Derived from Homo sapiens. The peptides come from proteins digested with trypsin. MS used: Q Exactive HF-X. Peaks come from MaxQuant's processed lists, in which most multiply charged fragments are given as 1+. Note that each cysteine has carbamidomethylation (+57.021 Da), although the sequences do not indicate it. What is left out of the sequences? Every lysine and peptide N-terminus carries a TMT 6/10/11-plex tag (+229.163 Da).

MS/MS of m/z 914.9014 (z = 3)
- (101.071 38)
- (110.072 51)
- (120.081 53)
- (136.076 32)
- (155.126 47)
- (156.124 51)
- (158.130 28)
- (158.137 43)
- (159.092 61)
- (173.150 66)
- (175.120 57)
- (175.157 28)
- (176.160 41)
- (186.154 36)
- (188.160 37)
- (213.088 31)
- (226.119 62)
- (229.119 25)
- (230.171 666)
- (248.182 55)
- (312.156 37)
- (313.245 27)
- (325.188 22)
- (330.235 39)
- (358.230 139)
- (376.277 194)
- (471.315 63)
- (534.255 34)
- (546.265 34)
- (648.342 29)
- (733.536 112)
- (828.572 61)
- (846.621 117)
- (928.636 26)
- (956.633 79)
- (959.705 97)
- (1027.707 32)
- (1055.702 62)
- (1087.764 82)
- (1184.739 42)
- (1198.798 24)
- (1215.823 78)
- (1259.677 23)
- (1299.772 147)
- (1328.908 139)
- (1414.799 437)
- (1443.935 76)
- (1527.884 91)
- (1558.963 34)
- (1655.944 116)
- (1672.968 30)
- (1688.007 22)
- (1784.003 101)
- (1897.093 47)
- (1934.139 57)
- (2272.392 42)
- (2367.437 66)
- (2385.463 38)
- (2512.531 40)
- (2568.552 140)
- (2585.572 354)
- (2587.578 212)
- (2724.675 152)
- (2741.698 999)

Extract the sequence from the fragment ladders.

Neutral mass 2741.682 Da (precursor m/z 914.9014, 3+).

y-ion ladder, read starting at the C-terminus, from H2O plus a proton (19.018):
y1 376.277: +357.259 = K(+229.16)
y2 733.536: +357.259 = K(+229.16)
y3 846.621: +113.085 = L/I
y4 959.705: +113.084 = L/I
y5 1087.764: +128.059 = Q
y6 1215.823: +128.059 = Q
y7 1328.908: +113.085 = L/I
y8 1443.935: +115.027 = D
y9 1558.963: +115.028 = D
y10 1688.007: +129.044 = E
y(n) 2272.392: +584.385 = an unassigned stretch
y(n) 2385.463: +113.071 = L/I
Remainder from the last y ion to MH+: 357.23 = Q with the terminal +229.16

b series read N-terminus first; origin at a proton (1.007):
b1 358.230: +357.223 = Q with the terminal +229.16
b2 471.315: +113.085 = L/I
b3 828.572: +357.257 = K(+229.16)
b4 956.633: +128.061 = Q
b5 1055.702: +99.069 = V
b6 1184.739: +129.037 = E
b7 1299.772: +115.033 = D
b8 1414.799: +115.027 = D
b9 1527.884: +113.085 = L/I
b10 1655.944: +128.060 = Q
b11 1784.003: +128.059 = Q
b12 1897.093: +113.090 = L/I
b14 2367.437: +470.344 = a gap that may be K(+229.16) + L/I (this step gives no order)
Taking water and the last b ion from MH+ leaves 357.24 = K(+229.16)

For the matched peptide, QIKQVEDDIQQLLKK, the calculated mass is 2741.683 Da. Telling L from I takes more than these masses.

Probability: 0.99
Peak identities: 376.28 -> y1, 733.54 -> y2, 846.62 -> y3, 959.71 -> y4, 1087.76 -> y5, 1215.82 -> y6, 1328.91 -> y7, 1443.94 -> y8, 1558.96 -> y9, 1688.01 -> y10, 2272.39 -> y13, 2385.46 -> y14, 358.23 -> b1, 471.32 -> b2, 828.57 -> b3, 956.63 -> b4, 1055.70 -> b5, 1184.74 -> b6, 1299.77 -> b7, 1414.80 -> b8, 1527.88 -> b9, 1655.94 -> b10, 1784.00 -> b11, 1897.09 -> b12, 2367.44 -> b14, 1198.80 -> y6-NH3, 330.24 -> a1, 928.64 -> a4, 1027.71 -> a5, 229.12 -> VE internal, 101.07 -> Q immonium, 230.17 -> tag ion